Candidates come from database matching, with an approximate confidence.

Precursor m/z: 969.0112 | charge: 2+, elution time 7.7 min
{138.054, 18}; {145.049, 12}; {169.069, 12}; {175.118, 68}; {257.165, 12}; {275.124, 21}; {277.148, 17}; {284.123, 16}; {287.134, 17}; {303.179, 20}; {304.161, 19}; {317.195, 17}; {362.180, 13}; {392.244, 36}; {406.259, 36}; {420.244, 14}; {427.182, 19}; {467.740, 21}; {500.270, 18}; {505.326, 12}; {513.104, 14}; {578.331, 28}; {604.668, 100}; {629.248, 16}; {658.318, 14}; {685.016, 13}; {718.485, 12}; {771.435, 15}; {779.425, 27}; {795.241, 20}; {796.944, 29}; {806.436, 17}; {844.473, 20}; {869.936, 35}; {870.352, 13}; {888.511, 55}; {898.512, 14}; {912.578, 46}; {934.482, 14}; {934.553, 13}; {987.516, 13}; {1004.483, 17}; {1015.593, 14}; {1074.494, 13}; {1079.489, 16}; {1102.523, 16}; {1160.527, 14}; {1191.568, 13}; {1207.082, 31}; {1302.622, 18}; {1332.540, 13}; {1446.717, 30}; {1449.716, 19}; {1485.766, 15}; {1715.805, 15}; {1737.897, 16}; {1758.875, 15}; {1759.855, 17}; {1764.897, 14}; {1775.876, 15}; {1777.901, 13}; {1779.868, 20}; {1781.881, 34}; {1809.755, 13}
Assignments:
* 175.118 = y1
* 304.161 = y2
* 888.511 = y8
* 1446.717 = y13
* 392.244 = b1
* 806.436 = b5
* 934.482 = b6
* 287.134 = y2-NH3
* 771.435 = y7-H2O
Possible sequences:
1. [+304.2071]-SVEDAQDVSLALTQ[+0.9840]R - very strong
Modifications: a TMTpro tag on the N-terminus and deamidation on Q14
Formula: C75[13C]7H138N20[15N]2O31
Theoretical neutral mass: 1936.0074 Da
Cleavages seen: 7 of 14
Protein match: Collagen alpha-3(VI) chain (COL6A3, P12111)
Residues: 1755-1769
Organism: Homo sapiens
Precursor neutral mass: 1936.008 Da
Residues the ladder does not order: E3-A5, V8-T13

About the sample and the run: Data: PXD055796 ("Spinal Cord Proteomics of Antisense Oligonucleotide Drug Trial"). The sample material stems from Homo sapiens. Conditions of this sample: run type: fraction series; material: spinal cord tissue; extract: high-pH reversed-phase peptide fraction; fraction: 43. Proteins were digested with trypsin. Instrument and fragmentation method: Orbitrap Astral, HCD.